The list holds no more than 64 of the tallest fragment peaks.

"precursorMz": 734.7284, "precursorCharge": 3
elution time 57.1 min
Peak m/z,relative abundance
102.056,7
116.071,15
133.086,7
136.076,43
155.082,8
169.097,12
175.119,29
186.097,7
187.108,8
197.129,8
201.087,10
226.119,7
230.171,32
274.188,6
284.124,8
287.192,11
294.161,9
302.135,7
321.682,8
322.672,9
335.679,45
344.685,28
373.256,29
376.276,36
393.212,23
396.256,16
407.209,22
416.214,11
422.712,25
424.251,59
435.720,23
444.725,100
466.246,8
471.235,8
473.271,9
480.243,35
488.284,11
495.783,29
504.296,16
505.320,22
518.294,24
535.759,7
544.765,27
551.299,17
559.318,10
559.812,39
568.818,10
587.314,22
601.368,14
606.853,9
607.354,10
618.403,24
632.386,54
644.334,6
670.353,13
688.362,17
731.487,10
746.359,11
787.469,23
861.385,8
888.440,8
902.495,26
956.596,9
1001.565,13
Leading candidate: (+229.16)-GHYTE(+14.02)GAELVDSVLDVVR
Confidence in the match: 90%
Modified residues: a TMT 6/10/11-plex tag on the N-terminus and methylation on E5
Precursor mass error: +4.7 ppm
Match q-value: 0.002
Precursor neutral mass: 2201.163 Da
Order not fixed by the main ion series: S12-V13
Assigned peaks: 444.725 b6++, 424.251 b2+, 335.679 b4-H2O++, 136.076 immonium Y, 480.243 b7++, 230.171 whole tag, 175.119 y1+, 373.256 y3+, 344.685 b4++, 544.765 b8++, 902.495 y8+, 435.720 b6-H2O++, 787.469 y7+, 407.209 b5-H2O++, 587.314 b3+, 688.362 b4+, 396.256 a2+, 601.368 y5+, 670.353 b4-H2O+, 1001.565 y9+, 169.097 internal SV-H2O, 416.214 b5++, 488.284 y4+, 287.192 b1+, 201.087 internal E(+14.02)G, 559.318 a3+, 294.161 b3++, 471.235 b7-H2O++, 888.440 b6+, 284.124 internal TE(+14.02)G-H2O, 187.108 internal SV, 102.056 immonium E, 302.135 internal TE(+14.02)G, 535.759 b8-H2O++, 274.188 y2+

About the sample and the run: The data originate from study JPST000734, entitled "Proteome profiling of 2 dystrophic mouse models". In terms of species, the sample is from Mus musculus. Sample details: strain: C57BL/6 background; material: tibialis anterior muscle; health: mixed: healthy and Duchenne muscular dystrophy models; time: 16 weeks of age; multiplexed genotypes: wild type, mdx, mdx52 (3 mice each); fraction: IEF fraction 53. Protease for the digest: trypsin. Instrument: Q Exactive (fragmentation by HCD).